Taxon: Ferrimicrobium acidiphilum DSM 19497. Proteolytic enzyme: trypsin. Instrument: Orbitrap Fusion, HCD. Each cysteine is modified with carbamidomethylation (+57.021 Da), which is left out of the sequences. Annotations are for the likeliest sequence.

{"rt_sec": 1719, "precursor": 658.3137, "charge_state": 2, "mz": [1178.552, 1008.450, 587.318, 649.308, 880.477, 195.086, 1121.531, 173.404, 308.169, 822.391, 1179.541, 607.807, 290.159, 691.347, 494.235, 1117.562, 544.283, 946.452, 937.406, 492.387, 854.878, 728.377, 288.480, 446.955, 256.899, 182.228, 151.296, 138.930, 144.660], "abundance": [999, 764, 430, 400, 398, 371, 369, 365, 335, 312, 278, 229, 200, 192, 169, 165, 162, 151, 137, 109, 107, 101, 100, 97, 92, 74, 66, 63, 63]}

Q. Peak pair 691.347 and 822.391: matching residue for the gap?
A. Measured gap 131.044 versus residue mass 131.040: a match to methionine (M).

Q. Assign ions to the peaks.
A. 544.283 [y5+], 691.347 [y6+], 822.391 [y7+], 937.406 [y8+], 1008.450 [y9+], 1121.531 [y10+], 1178.552 [y11+], 195.086 [b2+], 308.169 [b3+], 494.235 [b5+], 290.159 [b3-H2O+], 649.308 [precursor-H2O++]

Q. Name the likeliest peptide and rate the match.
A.
- HGIADMFGPQSR | 99%

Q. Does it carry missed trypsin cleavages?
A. No, none.

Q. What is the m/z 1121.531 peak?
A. m/z 1121.531 = y10+; the last 10 residues (IADMFGPQSR), charge 1+.

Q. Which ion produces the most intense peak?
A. That peak, m/z 1178.552, is y11+: the last 11 residues (GIADMFGPQSR), charge 1+.